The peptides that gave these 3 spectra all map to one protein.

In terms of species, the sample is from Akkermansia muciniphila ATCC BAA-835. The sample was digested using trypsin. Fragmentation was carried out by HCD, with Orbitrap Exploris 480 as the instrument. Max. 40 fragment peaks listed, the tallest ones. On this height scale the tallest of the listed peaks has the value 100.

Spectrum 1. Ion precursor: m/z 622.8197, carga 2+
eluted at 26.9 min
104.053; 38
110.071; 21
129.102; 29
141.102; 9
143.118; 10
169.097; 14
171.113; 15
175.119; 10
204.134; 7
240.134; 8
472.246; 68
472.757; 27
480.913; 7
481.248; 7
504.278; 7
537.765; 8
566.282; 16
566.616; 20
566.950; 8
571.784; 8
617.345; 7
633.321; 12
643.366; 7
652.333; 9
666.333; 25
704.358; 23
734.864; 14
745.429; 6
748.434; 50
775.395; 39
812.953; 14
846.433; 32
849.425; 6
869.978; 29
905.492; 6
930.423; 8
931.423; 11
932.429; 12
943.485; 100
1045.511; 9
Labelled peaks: y1 +R at 175.119 | y4 +ESL at 504.278 | y5 +E at 633.321 | y6 +A at 704.358 | y7 +A at 775.395 | y8 +A at 846.433 | y9 +P at 943.485 | y9^2 at 472.246 | y10^2 +M at 537.765 | b2 +GL at 171.113 | a2 at 143.118 | int. PA-CO at 141.102 | int. PA at 169.097 | int. PAA at 240.134 | imm(M) at 104.053
Interpretation: GLMPAAAEESLR
Chance of being right: 0.99
Other candidates: none close

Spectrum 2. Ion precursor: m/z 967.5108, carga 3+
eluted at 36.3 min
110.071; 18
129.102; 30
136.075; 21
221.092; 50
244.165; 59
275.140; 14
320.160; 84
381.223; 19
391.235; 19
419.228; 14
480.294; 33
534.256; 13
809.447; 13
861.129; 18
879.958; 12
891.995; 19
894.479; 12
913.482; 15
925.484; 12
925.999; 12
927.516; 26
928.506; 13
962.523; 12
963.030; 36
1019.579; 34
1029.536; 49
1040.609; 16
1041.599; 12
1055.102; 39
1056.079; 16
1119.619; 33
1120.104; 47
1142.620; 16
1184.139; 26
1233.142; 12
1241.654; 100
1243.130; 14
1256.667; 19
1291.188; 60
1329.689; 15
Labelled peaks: y2 +PK at 244.165 | y3 +H at 381.223 | y4 +V at 480.294 | y7 +LTD at 809.447 | y9 +GY at 1029.536 | y10 +I at 1142.620 | y11 +N at 1256.667 | y17^2 at 891.995 | y18^2 +A at 927.516 | y19^2 +A at 963.030 | y20^2 +L at 1019.579 | y21^2 +A at 1055.102 | y22^2 +E at 1119.619 | y23^2 +E at 1184.139 | y24^2 +D at 1241.654 | y25^2 +V at 1291.188 | y25^3 at 861.129 | b2 +YG at 221.092 | b3 +V at 320.160 | b4 +V at 419.228 | b5 +D at 534.256 | b18^2 at 879.958 | y1-H2O at 129.102 | y24-NH3^2 at 1233.142 | a4 at 391.235 | imm(H) at 110.071 | imm(Y) at 136.075
Interpretation: YGVVDEEALAAAKAAGKNIGYLTDVHPK
Chance of being right: 0.99
Other candidates: none close

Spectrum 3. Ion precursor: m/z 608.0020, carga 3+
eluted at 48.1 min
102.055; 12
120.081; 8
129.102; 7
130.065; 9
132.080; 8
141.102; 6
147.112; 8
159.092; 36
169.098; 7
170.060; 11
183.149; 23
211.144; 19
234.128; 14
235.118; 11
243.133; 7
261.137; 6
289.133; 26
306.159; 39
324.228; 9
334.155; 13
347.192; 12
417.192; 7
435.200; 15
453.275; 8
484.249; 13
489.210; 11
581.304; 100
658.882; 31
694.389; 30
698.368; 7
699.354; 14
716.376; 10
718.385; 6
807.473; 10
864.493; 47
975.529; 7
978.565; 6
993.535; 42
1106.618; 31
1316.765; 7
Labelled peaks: y1 +K at 147.112 | y3 +AE at 347.192 | y4 +H at 484.249 | y5 +P at 581.304 | y6 +L at 694.389 | y7 +L at 807.473 | y8 +G at 864.493 | y9 +E at 993.535 | y10 +L at 1106.618 | y12 +PI at 1316.765 | y12^2 at 658.882 | b2 +WF at 334.155 | b3 +T at 435.200 | b6 +API at 716.376 | y1-H2O at 129.102 | y9-H2O at 975.529 | b3-H2O at 417.192 | b6-H2O at 698.368 | a2 at 306.159 | int. AP-CO at 141.102 | int. AP at 169.098 | int. PI-CO at 183.149 | int. PI at 211.144 | int. PH at 235.118 | int. LE at 243.133 | int. PIL at 324.228 | imm(E) at 102.055 | imm(F) at 120.081 | imm(W) at 159.092
Interpretation: WFTAPILEGLLPHAEK
Chance of being right: 0.99
Other candidates: none close

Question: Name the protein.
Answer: D-3-phosphoglycerate dehydrogenase (Amuc_0705, B2UQ07).

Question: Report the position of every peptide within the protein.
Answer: YGVVDEEALAAAKAAGKNIGYLTDVHPK (231-258), WFTAPILEGLLPHAEK (358-373), GLMPAAAEESLR (374-385).

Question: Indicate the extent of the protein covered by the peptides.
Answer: 56 of 523 residues (11%).